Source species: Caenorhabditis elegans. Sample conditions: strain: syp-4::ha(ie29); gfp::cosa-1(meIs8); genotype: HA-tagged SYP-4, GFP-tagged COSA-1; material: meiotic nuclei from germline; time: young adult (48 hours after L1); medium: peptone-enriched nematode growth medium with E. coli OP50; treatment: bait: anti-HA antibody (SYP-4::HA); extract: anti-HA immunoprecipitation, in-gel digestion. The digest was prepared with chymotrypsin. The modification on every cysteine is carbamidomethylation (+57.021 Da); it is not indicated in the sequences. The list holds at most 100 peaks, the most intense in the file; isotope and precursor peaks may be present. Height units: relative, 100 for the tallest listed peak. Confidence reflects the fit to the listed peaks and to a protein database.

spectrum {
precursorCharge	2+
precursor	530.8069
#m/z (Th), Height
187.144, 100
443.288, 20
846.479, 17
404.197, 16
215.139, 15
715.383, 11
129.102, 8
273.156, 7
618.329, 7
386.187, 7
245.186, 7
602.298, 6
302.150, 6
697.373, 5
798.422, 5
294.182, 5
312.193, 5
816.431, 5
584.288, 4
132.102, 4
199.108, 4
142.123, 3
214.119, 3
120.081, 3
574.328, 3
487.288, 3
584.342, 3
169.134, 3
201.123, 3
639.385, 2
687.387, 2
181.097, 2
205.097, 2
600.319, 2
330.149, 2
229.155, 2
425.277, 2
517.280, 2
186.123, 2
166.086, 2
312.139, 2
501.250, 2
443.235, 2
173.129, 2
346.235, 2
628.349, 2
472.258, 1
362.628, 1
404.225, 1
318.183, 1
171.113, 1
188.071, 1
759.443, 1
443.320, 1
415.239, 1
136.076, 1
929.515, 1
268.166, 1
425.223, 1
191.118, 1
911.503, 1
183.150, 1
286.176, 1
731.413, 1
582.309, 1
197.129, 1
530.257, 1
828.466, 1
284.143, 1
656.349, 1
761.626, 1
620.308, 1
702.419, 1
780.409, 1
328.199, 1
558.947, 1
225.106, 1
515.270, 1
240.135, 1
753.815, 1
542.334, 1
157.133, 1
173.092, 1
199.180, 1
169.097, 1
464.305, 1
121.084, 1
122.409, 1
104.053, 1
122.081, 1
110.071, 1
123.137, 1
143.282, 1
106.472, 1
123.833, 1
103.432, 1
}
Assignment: TISGKMPTIL (confidence 0.99)
Molecular formula: C47H85N11O14S
Theoretical neutral mass: 1059.5998 Da
Mass error: -0.5 ppm
Explained intensity: 73%
Backbone bonds with an ion: 8 of 9
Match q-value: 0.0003
Order taken from the database: T1-I2
Fragment matches: immonium M = 104.053, y1 = 132.102, PT-CO internal = 171.113, IS-CO internal = 173.129, PT-H2O internal = 181.097, GK internal = 186.123, a2 = 187.144, b2-H2O = 197.129, PT internal = 199.108, IS internal = 201.123, b2 = 215.139, y2 = 245.186, SGK internal = 273.156, PTI-H2O internal = 294.182, MPT-H2O internal = 312.139, PTI internal = 312.193, MPT internal = 330.149, y3 = 346.235, SGKM internal = 404.197, y4-H2O = 425.277, MPTI internal = 443.235, y4 = 443.288, b5 = 487.288, y5 = 574.328, b6-H2O = 600.319, b6 = 618.329, a7 = 687.387, b7-H2O = 697.373, y6 = 702.419, b7 = 715.383, y7 = 759.443, b8-H2O = 798.422, b8 = 816.431, y8-H2O = 828.466, y8 = 846.479, b9-H2O = 911.503, b9 = 929.515